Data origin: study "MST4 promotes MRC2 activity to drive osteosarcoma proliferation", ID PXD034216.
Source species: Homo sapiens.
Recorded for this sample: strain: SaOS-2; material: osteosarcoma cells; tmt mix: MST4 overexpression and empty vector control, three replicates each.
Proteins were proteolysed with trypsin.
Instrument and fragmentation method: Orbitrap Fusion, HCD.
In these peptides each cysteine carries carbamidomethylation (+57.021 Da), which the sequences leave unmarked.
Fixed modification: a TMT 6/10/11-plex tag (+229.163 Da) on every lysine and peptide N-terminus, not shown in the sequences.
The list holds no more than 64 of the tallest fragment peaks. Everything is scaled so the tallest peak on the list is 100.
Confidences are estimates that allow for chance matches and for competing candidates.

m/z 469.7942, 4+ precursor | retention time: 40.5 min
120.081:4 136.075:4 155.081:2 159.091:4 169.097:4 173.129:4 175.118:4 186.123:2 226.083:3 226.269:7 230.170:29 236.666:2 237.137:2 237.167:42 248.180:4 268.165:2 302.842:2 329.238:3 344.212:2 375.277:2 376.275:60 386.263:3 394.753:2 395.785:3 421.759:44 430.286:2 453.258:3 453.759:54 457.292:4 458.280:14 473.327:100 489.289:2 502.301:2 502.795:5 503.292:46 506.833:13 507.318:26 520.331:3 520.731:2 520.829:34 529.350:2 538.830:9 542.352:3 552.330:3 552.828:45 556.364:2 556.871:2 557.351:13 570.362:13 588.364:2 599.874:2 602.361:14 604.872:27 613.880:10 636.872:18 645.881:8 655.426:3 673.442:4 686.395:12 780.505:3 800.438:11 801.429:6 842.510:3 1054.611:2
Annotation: y1 +K at 376.275 | y2 +P at 473.327 | y2^2 at 237.167 | y4 +SL at 673.442 | b4^2 at 453.759 | b5^2 +V at 503.292 | b6^2 +V at 552.828 | b7^2 +V at 602.361 | b8^2 +S at 645.881 | y4-H2O at 655.426 | b4-CH4SO at 842.510 | b8-H2O^2 at 636.872 | intact tag at 230.170
Assignment: M(+15.99)KGDVVVSLPK (high)
Theoretical neutral mass: 1875.1472 Da | Error: +0.3 ppm | Bond coverage: 7 of 10 | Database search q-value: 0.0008 | Source protein: Neuroblast differentiation-associated protein AHNAK (AHNAK, Q09666) | Taxon: Homo sapiens | Neutral mass: 1875.148 Da